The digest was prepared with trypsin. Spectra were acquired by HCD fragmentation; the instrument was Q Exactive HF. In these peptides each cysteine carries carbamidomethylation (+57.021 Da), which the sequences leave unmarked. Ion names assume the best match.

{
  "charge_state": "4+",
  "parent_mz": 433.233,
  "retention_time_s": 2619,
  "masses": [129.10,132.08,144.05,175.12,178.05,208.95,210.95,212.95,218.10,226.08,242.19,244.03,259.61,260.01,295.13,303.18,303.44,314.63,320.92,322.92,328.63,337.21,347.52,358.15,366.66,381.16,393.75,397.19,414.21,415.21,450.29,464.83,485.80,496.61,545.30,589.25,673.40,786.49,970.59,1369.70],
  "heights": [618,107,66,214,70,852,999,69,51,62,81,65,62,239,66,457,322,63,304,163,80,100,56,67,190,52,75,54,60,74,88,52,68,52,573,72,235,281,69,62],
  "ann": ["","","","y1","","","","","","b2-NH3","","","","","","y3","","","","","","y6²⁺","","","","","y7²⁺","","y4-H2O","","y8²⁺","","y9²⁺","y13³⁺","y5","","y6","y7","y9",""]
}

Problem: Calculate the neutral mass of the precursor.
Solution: Subtract 1.00728 from the m/z and multiply the result by 4: 1728.903 Da.

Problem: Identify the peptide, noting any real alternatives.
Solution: NQHENHAILKIEGAR
Chance of being right: 0.99

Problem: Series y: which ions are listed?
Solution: y1, y3, y5, y6, y7, y8, y9 and y13.